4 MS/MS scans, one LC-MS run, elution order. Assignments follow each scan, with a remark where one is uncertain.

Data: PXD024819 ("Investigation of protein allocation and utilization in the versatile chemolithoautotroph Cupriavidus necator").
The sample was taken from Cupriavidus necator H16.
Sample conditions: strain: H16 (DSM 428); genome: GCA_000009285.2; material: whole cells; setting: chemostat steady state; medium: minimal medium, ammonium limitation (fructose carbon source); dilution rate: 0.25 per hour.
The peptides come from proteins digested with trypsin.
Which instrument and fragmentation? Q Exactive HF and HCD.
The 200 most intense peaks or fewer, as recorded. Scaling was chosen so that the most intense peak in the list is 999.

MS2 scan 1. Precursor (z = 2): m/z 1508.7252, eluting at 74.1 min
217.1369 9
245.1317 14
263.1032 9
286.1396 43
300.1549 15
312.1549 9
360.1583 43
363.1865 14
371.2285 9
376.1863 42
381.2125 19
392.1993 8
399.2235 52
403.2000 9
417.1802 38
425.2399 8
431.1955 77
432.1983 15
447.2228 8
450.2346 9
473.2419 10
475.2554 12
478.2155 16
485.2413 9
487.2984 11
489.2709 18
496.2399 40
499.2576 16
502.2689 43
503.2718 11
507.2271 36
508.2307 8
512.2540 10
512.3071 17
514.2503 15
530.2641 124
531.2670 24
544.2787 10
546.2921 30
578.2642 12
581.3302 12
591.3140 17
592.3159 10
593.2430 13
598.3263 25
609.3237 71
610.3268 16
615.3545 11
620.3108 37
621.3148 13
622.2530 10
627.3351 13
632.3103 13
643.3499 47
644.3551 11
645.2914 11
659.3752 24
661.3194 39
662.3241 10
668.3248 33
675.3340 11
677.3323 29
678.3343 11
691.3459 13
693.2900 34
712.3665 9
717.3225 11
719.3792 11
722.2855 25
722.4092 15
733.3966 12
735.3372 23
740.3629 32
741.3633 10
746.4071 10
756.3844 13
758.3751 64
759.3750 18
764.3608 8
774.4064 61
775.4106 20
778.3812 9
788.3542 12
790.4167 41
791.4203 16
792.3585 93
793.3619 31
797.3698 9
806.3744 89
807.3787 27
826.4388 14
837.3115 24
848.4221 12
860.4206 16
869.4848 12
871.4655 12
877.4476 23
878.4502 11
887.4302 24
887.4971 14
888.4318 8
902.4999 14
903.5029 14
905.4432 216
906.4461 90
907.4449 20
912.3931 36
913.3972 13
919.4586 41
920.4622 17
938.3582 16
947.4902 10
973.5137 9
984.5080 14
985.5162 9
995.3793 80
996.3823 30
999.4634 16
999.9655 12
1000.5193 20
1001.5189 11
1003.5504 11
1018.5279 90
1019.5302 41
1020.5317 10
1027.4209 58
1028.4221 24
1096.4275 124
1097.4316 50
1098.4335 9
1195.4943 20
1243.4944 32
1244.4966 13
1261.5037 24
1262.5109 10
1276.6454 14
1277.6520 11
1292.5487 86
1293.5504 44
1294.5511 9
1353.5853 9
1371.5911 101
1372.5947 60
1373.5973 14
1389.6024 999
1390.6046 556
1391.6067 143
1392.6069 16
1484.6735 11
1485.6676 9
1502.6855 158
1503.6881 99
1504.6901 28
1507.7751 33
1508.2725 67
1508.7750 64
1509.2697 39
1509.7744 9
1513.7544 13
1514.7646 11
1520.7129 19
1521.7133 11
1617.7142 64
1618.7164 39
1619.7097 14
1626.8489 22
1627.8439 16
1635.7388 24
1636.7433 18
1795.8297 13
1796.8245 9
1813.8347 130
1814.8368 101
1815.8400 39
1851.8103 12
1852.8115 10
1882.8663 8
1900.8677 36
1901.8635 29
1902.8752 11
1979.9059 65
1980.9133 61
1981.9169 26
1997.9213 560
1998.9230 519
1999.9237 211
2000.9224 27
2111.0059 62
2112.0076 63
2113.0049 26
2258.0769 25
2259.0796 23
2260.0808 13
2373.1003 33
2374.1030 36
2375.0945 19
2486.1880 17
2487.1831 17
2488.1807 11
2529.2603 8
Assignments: 363.1865 (y3+ +SEK), 478.2155 (y4+ +D), 593.2430 (y5+ +D), 722.2855 (y6+ +E), 837.3115 (y7+ +D), 938.3582 (y8+ +T), 995.3793 (y9+ +G), 1096.4275 (y10+ +T), 1195.4943 (y11+ +V), 1292.5487 (y12+ +P), 1389.6024 (y13+ +P), 1502.6855 (y14+ +I), 1617.7142 (y15+ +D), 1813.8347 (y17+ +PV), 1900.8677 (y18+ +S), 1997.9213 (y19+ +P), 999.4634 (y19++), 2111.0059 (y20+ +L), 2258.0769 (y21+ +F), 2373.1003 (y22+ +D), 2486.1880 (y23+ +I), 245.1317 (b2+ +ML), 360.1583 (b3+ +D), 431.1955 (b4+ +A), 530.2641 (b5+ +V), 643.3499 (b6+ +I), 758.3751 (b7+ +D), 905.4432 (b8+ +F), 1018.5279 (b9+ +L), 1513.7544 (b14+), 1626.8489 (b15+ +I), 1371.5911 (y13-H2O+), 1484.6735 (y14-H2O+), 1795.8297 (y17-H2O+), 1882.8663 (y18-H2O+), 1979.9059 (y19-H2O+), 512.2540 (b5-H2O+), 740.3629 (b7-H2O+), 887.4302 (b8-H2O+), 1000.5193 (b9-H2O+), 217.1369 (a2+), 403.2000 (a4+), 502.2689 (a5+), 615.3545 (a6+), 877.4476 (a8+), 263.1032 (int DF), 286.1396 (int DAV), 300.1549 (int LDA), 312.1549 (int PVD), 376.1863 (int IDF), 381.2125 (int PSPV), 399.2235 (int LDAV), 425.2399 (int PVDI), 473.2419 (int DFLP), 475.2554 (int VIDF), 489.2709 (int IDFL), 496.2399 (int PSPVD), 609.3237 (int PSPVDI), 432.1983 (b4+ isotope), 503.2718 (a5+ isotope), 531.2670 (b5+ isotope), 610.3268 (int PSPVDI isotope), 644.3551 (b6+ isotope), 741.3633 (b7-H2O+ isotope), 759.3750 (b7+ isotope), 878.4502 (a8+ isotope), 888.4318 (b8-H2O+ isotope), 906.4461 (b8+ isotope), 907.4449 (b8+ 2nd isotope), 996.3823 (y9+ isotope), 999.9655 (y19++ isotope), 1001.5189 (b9-H2O+ isotope), 1019.5302 (b9+ isotope), 1020.5317 (b9+ 2nd isotope), 1097.4316 (y10+ isotope), 1098.4335 (y10+ 2nd isotope), 1293.5504 (y12+ isotope), 1294.5511 (y12+ 2nd isotope), 1372.5947 (y13-H2O+ isotope), 1373.5973 (y13-H2O+ 2nd isotope), 1390.6046 (y13+ isotope), 1391.6067 (y13+ 2nd isotope), 1392.6069 (y13+ 3rd isotope), 1485.6676 (y14-H2O+ isotope), 1503.6881 (y14+ isotope), 1504.6901 (y14+ 2nd isotope), 1514.7646 (b14+ isotope), 1618.7164 (y15+ isotope), 1619.7097 (y15+ 2nd isotope), 1627.8439 (b15+ isotope), 1796.8245 (y17-H2O+ isotope), 1814.8368 (y17+ isotope), 1815.8400 (y17+ 2nd isotope), 1901.8635 (y18+ isotope), 1902.8752 (y18+ 2nd isotope), 1980.9133 (y19-H2O+ isotope), 1981.9169 (y19-H2O+ 2nd isotope), 1998.9230 (y19+ isotope), 1999.9237 (y19+ 2nd isotope), 2000.9224 (y19+ 3rd isotope), 2112.0076 (y20+ isotope), 2113.0049 (y20+ 2nd isotope), 2259.0796 (y21+ isotope), 2260.0808 (y21+ 2nd isotope), 2374.1030 (y22+ isotope), 2375.0945 (y22+ 2nd isotope), 2487.1831 (y23+ isotope), 2488.1807 (y23+ 2nd isotope)
Putative peptide: MLDAVIDFLPSPVDIPPVTGTDEDDSEK selected as M+1 [99%]

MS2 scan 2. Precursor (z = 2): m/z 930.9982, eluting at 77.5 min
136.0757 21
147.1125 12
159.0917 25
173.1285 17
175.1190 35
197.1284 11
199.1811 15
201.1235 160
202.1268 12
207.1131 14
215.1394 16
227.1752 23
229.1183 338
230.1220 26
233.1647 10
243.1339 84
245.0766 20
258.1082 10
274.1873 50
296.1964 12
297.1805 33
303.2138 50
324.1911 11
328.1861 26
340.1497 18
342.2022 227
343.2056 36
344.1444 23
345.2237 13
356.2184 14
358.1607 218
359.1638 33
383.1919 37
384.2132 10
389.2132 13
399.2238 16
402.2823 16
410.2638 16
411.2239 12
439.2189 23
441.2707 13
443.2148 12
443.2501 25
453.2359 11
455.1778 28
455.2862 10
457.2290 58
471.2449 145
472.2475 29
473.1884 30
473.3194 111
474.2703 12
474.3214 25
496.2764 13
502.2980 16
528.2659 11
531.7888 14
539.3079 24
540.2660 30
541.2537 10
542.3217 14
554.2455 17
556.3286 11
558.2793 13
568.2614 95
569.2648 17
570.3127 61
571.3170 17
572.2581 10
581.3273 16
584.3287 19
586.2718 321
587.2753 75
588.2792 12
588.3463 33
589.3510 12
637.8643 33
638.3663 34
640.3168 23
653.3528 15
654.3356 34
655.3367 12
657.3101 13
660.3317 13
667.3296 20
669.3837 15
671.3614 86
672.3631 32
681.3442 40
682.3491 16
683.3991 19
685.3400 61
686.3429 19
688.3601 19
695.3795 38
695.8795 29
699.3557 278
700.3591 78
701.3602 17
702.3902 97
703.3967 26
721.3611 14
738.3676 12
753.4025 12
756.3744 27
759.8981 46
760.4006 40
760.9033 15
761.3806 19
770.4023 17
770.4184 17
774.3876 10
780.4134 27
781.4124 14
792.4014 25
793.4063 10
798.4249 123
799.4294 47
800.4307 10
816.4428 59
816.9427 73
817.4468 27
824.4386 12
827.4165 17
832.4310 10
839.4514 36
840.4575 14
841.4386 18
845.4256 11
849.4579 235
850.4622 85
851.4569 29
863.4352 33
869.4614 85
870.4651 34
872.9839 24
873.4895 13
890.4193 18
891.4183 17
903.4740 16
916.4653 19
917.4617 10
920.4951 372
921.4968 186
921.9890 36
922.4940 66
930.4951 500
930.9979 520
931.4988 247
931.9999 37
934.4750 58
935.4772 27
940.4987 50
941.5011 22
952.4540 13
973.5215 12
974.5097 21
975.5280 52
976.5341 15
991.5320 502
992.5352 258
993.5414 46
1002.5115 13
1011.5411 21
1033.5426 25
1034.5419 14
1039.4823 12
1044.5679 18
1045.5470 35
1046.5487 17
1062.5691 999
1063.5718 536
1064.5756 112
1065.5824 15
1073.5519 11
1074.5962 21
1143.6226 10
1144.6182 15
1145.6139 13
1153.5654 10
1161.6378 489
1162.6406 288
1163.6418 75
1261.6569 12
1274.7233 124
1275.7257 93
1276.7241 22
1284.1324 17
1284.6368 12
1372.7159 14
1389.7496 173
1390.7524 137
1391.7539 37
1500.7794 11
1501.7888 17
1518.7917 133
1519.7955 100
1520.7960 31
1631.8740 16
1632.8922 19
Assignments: 147.1125 (y1+ +K), 303.2138 (y2+ +R), 402.2823 (y3+ +V), 473.3194 (y4+ +A), 588.3463 (y5+ +D), 702.3902 (y6+ +N), 849.4579 (y7+ +F), 920.4951 (y8+ +A), 991.5320 (y9+ +A), 1062.5691 (y10+ +A), 531.7888 (y10++), 1161.6378 (y11+ +V), 581.3273 (y11++), 1274.7233 (y12+ +L), 637.8643 (y12++), 1389.7496 (y13+ +D), 695.3795 (y13++), 1518.7917 (y14+ +E), 759.8981 (y14++), 1631.8740 (y15+ +L), 816.4428 (y15++), 872.9839 (y16++ +L), 229.1183 (b2+ +DL), 342.2022 (b3+ +L), 471.2449 (b4+ +E), 586.2718 (b5+ +D), 699.3557 (b6+ +L), 798.4249 (b7+ +V), 869.4614 (b8+ +A), 940.4987 (b9+ +A), 1011.5411 (b10+ +A), 832.4310 (y7-NH3+), 903.4740 (y8-NH3+), 973.5215 (y9-H2O+), 974.5097 (y9-NH3+), 1044.5679 (y10-H2O+), 1045.5470 (y10-NH3+), 1143.6226 (y11-H2O+), 1144.6182 (y11-NH3+), 1372.7159 (y13-NH3+), 1500.7794 (y14-H2O+), 324.1911 (b3-H2O+), 453.2359 (b4-H2O+), 568.2614 (b5-H2O+), 681.3442 (b6-H2O+), 780.4134 (b7-H2O+), 201.1235 (a2+), 443.2501 (a4+), 558.2793 (a5+), 671.3614 (a6+), 930.4951 (precursor++), 199.1811 (int LL-CO), 215.1394 (int LE-CO), 227.1752 (int LL), 243.1339 (int LE), 245.0766 (int ED), 328.1861 (int DLV), 340.1497 (int LED-H2O), 356.2184 (int LLE), 358.1607 (int LED), 399.2238 (int DLVA), 457.2290 (int EDLV), 202.1268 (a2+ isotope), 230.1220 (b2+ isotope), 343.2056 (b3+ isotope), 359.1638 (int LED isotope), 472.2475 (b4+ isotope), 474.3214 (y4+ isotope), 569.2648 (b5-H2O+ isotope), 587.2753 (b5+ isotope), 588.2792 (b5+ 2nd isotope), 589.3510 (y5+ isotope), 638.3663 (y12++ isotope), 672.3631 (a6+ isotope), 682.3491 (b6-H2O+ isotope), 695.8795 (y13++ isotope), 700.3591 (b6+ isotope), 701.3602 (b6+ 2nd isotope), 703.3967 (y6+ isotope), 760.4006 (y14++ isotope), 760.9033 (y14++ 2nd isotope), 781.4124 (b7-H2O+ isotope), 799.4294 (b7+ isotope), 800.4307 (b7+ 2nd isotope), 816.9427 (y15++ isotope), 817.4468 (y15++ 2nd isotope), 850.4622 (y7+ isotope), 870.4651 (b8+ isotope), 873.4895 (y16++ isotope), 921.4968 (y8+ isotope), 922.4940 (y8+ 2nd isotope), 930.9979 (precursor++ isotope), 931.4988 (precursor++ 2nd isotope), 931.9999 (precursor++ 3rd isotope), 941.5011 (b9+ isotope), 992.5352 (y9+ isotope), 993.5414 (y9+ 2nd isotope), 1046.5487 (y10-NH3+ isotope), 1063.5718 (y10+ isotope), 1064.5756 (y10+ 2nd isotope), 1065.5824 (y10+ 3rd isotope), 1145.6139 (y11-NH3+ isotope), 1162.6406 (y11+ isotope), 1163.6418 (y11+ 2nd isotope), 1275.7257 (y12+ isotope), 1276.7241 (y12+ 2nd isotope), 1390.7524 (y13+ isotope), 1391.7539 (y13+ 2nd isotope), 1501.7888 (y14-H2O+ isotope), 1519.7955 (y14+ isotope), 1520.7960 (y14+ 2nd isotope)
Putative peptide: DLLEDLVAAAFNDAVRK selected as M+1 [99%]

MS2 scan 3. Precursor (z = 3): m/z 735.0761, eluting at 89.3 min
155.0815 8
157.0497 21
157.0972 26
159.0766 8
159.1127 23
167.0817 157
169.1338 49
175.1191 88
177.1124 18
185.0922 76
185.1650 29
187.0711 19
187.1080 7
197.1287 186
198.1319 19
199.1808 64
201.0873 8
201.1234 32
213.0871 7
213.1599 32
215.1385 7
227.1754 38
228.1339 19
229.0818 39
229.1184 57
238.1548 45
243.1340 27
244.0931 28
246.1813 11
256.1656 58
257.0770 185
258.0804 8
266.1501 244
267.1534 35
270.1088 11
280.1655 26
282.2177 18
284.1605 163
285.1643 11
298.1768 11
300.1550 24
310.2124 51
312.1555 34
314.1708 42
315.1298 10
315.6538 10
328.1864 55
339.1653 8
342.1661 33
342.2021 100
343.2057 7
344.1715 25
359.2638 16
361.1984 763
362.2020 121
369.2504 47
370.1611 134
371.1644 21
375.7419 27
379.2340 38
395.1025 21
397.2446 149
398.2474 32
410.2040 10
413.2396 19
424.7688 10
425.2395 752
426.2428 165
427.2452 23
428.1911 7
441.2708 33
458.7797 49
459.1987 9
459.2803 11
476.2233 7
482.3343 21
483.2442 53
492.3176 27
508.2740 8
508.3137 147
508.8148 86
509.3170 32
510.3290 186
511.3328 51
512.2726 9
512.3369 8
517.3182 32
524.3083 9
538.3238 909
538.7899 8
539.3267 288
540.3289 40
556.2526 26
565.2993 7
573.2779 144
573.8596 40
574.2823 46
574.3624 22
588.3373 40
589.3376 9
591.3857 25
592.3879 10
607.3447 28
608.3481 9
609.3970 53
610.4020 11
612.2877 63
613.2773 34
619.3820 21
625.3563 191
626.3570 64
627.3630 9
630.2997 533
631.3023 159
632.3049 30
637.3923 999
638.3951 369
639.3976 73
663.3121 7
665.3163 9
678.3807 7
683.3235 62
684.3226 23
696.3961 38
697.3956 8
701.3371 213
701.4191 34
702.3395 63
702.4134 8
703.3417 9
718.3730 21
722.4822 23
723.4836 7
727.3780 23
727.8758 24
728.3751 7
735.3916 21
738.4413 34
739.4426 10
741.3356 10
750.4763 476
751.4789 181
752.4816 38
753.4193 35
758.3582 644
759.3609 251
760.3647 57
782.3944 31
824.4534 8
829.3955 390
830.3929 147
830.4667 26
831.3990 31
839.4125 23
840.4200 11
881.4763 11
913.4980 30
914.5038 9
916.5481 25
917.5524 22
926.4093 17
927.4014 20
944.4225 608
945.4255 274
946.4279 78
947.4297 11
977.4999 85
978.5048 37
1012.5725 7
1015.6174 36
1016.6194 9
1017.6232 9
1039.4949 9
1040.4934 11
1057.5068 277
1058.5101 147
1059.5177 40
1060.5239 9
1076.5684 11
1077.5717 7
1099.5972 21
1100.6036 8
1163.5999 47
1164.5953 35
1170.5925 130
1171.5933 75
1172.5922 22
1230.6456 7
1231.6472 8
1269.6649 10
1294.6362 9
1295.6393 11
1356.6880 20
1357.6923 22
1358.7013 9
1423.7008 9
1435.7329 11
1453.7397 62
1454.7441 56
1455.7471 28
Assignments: 175.1191 (y1+ +R), 361.1984 (y2+ +W), 476.2233 (y3+ +D), 573.2779 (y4+ +P), 630.2997 (y5+ +G), 315.6538 (y5++), 701.3371 (y6+ +A), 758.3582 (y7+ +G), 829.3955 (y8+ +A), 944.4225 (y9+ +D), 1057.5068 (y10+ +L), 1170.5925 (y11+ +L), 1269.6649 (y12+ +V), 1356.6880 (y13+ +S), 1453.7397 (y14+ +P), 727.3780 (y14++), 197.1287 (b2+ +(+26)-IG), 310.2124 (b3+ +I), 425.2395 (b4+ +D), 538.3238 (b5+ +L), 637.3923 (b6+ +V), 750.4763 (b7+ +I), 344.1715 (y2-NH3+), 459.1987 (y3-NH3+), 556.2526 (y4-NH3+), 612.2877 (y5-H2O+), 613.2773 (y5-NH3+), 683.3235 (y6-H2O+), 342.1661 (y6-H2O++), 741.3356 (y7-NH3+), 926.4093 (y9-H2O+), 927.4014 (y9-NH3+), 1039.4949 (y10-H2O+), 1435.7329 (y14-H2O+), 718.3730 (y14-H2O++), 824.4534 (y16-H2O++), 881.4763 (y17-NH3++), 619.3820 (b6-H2O+), 916.5481 (b9-H2O+), 1015.6174 (b10-H2O+), 169.1338 (a2+), 282.2177 (a3+), 397.2446 (a4+), 510.3290 (a5+), 609.3970 (a6+), 722.4822 (a7+), 155.0815 (int GP), 157.0972 (int PS-CO), 159.0766 (int DA-CO), 159.1127 (int SV-CO), 167.0817 (int PS-H2O), 185.0922 (int PS), 185.1650 (int LV-CO), 187.0711 (int DA), 187.1080 (int SV), 199.1808 (int LL-CO), 201.1234 (int ID-CO), 213.0871 (int PD), 213.1599 (int LV), 227.1754 (int LL), 229.1184 (int ID), 244.0931 (int DAG), 266.1501 (int PSV-H2O), 270.1088 (int GPD), 280.1655 (int IPS-H2O), 284.1605 (int PSV), 298.1768 (int IPS), 300.1550 (int LDA), 315.1298 (int DAGA), 328.1864 (int DLV), 342.2021 (int IDL), 413.2396 (int LLDA), 441.2708 (int IDLV), 625.3563 (int PSVLLD), 198.1319 (b2+ isotope), 267.1534 (int PSV-H2O isotope), 285.1643 (int PSV isotope), 343.2057 (int IDL isotope), 362.2020 (y2+ isotope), 398.2474 (a4+ isotope), 426.2428 (b4+ isotope), 427.2452 (b4+ 2nd isotope), 511.3328 (a5+ isotope), 512.3369 (a5+ 2nd isotope), 539.3267 (b5+ isotope), 540.3289 (b5+ 2nd isotope), 574.2823 (y4+ isotope), 610.4020 (a6+ isotope), 626.3570 (int PSVLLD isotope), 627.3630 (int PSVLLD 2nd isotope), 631.3023 (y5+ isotope), 632.3049 (y5+ 2nd isotope), 638.3951 (b6+ isotope), 639.3976 (b6+ 2nd isotope), 684.3226 (y6-H2O+ isotope), 702.3395 (y6+ isotope), 703.3417 (y6+ 2nd isotope), 723.4836 (a7+ isotope), 727.8758 (y14++ isotope), 728.3751 (y14++ 2nd isotope), 751.4789 (b7+ isotope), 752.4816 (b7+ 2nd isotope), 759.3609 (y7+ isotope), 760.3647 (y7+ 2nd isotope), 830.3929 (y8+ isotope), 831.3990 (y8+ 2nd isotope), 917.5524 (b9-H2O+ isotope), 945.4255 (y9+ isotope), 946.4279 (y9+ 2nd isotope), 947.4297 (y9+ 3rd isotope), 1016.6194 (b10-H2O+ isotope), 1017.6232 (b10-H2O+ 2nd isotope), 1040.4934 (y10-H2O+ isotope), 1058.5101 (y10+ isotope), 1059.5177 (y10+ 2nd isotope), 1060.5239 (y10+ 3rd isotope), 1171.5933 (y11+ isotope), 1172.5922 (y11+ 2nd isotope), 1357.6923 (y13+ isotope), 1358.7013 (y13+ 2nd isotope), 1454.7441 (y14+ isotope), 1455.7471 (y14+ 2nd isotope)
Putative peptide: (+26)-IGIDLVIPSVLLDAGAGPDWR [90%]

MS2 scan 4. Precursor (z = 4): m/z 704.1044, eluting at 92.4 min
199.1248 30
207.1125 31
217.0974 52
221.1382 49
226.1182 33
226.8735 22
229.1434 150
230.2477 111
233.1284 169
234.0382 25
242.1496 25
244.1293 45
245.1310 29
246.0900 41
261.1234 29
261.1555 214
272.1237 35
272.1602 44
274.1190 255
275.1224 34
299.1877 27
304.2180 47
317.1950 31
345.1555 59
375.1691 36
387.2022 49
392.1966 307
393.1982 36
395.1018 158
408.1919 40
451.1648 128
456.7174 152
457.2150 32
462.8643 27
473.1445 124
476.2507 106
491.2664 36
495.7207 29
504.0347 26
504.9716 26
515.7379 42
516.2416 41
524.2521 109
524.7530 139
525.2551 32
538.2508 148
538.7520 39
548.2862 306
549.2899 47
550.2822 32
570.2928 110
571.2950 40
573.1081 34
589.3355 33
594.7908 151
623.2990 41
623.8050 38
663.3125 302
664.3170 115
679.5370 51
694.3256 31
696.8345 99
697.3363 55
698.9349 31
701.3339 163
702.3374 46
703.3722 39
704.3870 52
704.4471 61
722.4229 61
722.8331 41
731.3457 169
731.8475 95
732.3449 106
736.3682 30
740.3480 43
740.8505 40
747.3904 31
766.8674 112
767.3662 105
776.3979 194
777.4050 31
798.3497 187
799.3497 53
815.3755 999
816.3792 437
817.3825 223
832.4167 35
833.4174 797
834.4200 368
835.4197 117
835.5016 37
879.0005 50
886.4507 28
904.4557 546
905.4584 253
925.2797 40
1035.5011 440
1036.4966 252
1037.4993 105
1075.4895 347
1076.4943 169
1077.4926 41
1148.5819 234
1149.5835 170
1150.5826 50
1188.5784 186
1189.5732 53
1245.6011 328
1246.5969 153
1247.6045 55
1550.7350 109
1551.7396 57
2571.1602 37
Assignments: 261.1555 (y2+ +NK), 392.1966 (y3+ +M), 491.2664 (y4+ +V), 548.2862 (y5+ +G), 663.3125 (y6+ +D), 776.3979 (y7+ +L), 833.4174 (y8+ +G), 904.4557 (y9+ +A), 1035.5011 (y10+ +M), 1148.5819 (y11+ +L), 570.2928 (b5+), 701.3339 (b6+ +M), 815.3755 (b7+ +N), 1075.4895 (b9+ +PY), 1188.5784 (b10+ +L), 1245.6011 (b11+ +G), 1550.7350 (b14+ +FSA), 244.1293 (y2-NH3+), 375.1691 (y3-NH3+), 886.4507 (y9-H2O+), 798.3497 (b7-NH3+), 233.1284 (int PY-CO), 242.1496 (int AGL), 245.1310 (int LM), 246.0900 (int MN), 261.1234 (int PY), 272.1237 (int DGV), 272.1602 (int SAL), 457.2150 (int DPLM), 393.1982 (y3+ isotope), 549.2899 (y5+ isotope), 571.2950 (b5+ isotope), 664.3170 (y6+ isotope), 702.3374 (b6+ isotope), 777.4050 (y7+ isotope), 799.3497 (b7-NH3+ isotope), 816.3792 (b7+ isotope), 817.3825 (b7+ 2nd isotope), 834.4200 (y8+ isotope), 835.4197 (y8+ 2nd isotope), 905.4584 (y9+ isotope), 1036.4966 (y10+ isotope), 1037.4993 (y10+ 2nd isotope), 1076.4943 (b9+ isotope), 1077.4926 (b9+ 2nd isotope), 1149.5835 (y11+ isotope), 1150.5826 (y11+ 2nd isotope), 1189.5732 (b10+ isotope), 1246.5969 (b11+ isotope), 1247.6045 (b11+ 2nd isotope), 1551.7396 (b14+ isotope)
Putative peptide: FPDPLMNPYLGFSALLMAGLDGVMNK selected as M+2 [70%]; or PFDPLMNPYLGFSALLMAGLDGVMNK selected as M+2 [30%]
These differ by one swap of neighbours.